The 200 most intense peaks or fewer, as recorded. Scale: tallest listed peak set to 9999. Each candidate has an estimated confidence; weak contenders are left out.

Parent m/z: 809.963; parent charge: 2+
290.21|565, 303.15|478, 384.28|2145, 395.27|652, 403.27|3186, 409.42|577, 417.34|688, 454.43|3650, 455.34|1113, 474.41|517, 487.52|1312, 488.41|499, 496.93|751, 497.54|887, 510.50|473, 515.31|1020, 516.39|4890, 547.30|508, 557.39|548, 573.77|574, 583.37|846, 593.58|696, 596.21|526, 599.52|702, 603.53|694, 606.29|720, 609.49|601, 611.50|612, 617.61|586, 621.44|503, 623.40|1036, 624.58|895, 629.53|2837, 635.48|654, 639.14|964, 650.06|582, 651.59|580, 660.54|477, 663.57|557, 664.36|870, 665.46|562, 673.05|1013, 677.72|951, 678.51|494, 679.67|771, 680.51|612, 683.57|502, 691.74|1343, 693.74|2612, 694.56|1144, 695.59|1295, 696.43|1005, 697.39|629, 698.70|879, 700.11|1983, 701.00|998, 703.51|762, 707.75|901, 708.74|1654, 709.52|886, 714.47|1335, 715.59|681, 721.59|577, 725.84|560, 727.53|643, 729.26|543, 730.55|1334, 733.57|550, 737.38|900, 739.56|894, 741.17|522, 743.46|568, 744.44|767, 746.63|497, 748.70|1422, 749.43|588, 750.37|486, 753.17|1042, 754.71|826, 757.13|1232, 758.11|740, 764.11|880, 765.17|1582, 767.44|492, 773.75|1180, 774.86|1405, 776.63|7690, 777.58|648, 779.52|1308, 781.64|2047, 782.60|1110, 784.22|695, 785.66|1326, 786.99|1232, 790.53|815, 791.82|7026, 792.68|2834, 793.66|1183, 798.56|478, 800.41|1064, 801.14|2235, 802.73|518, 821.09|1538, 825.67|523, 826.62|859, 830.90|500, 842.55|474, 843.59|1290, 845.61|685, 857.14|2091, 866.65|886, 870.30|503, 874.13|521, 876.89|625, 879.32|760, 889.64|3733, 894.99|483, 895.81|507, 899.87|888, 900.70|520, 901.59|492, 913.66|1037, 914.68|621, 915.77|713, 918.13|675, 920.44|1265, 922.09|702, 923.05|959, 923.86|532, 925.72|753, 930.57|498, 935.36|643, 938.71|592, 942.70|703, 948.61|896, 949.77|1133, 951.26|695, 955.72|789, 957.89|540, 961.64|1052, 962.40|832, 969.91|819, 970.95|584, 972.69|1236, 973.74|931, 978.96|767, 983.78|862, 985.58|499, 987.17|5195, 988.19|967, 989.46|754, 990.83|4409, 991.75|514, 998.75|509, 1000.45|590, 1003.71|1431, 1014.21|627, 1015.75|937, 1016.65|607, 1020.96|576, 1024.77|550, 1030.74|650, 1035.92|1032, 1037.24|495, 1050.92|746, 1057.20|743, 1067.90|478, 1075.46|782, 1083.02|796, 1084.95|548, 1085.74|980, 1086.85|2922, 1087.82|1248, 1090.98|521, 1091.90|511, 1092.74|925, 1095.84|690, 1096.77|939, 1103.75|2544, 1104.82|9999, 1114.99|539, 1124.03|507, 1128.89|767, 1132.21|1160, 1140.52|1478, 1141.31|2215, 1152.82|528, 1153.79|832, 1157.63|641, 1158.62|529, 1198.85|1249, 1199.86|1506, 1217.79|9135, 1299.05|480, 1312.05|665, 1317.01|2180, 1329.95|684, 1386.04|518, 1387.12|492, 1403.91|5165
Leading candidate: SQSVLNTIFLLIDR, probability 99%
Formula: C73H123N19O22 | Matched intensity: 32% | Backbone bonds with an ion: 10 of 13 | Protein: ATP synthase subunit delta (atpH, P37811) | Taxon: Bacillus subtilis | Neutral mass: 1617.911 Da | Specificity: one end was not made by the enzyme
Peak assignments: 290.21 (y2) | 384.28 (b4-H2O) | 403.27 (y3) | 497.54 (b5-H2O) | 515.31 (b5) | 516.39 (y4) | 629.53 (y5 or b6) | 730.55 (b7) | 776.63 (y6) | 777.58 (y6 isotope) | 801.14 (parent-H2O++) | 825.67 (b8-H2O) | 826.62 (b8-NH3) | 843.59 (b8) | 889.64 (y7) | 972.69 (b9-H2O or y8-H2O) | 990.83 (y8) | 991.75 (y8 isotope) | 1085.74 (b10-H2O) | 1103.75 (b10) | 1104.82 (y9) | 1198.85 (b11-H2O) | 1199.86 (b11-NH3 or y10-H2O) | 1217.79 (y10) | 1317.01 (y11) | 1329.95 (b12) | 1403.91 (y12)

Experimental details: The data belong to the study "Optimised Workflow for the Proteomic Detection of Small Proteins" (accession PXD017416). Species sampled: Bacillus subtilis subsp. subtilis str. 168. The sample: strain: 168 trp+; material: cells; extract: trypsin digest; method: LTQ Orbitrap Elite, CID. The protease used was trypsin. For these spectra the fragmentation method was CID. Fragment tolerance: 0.5 m/z.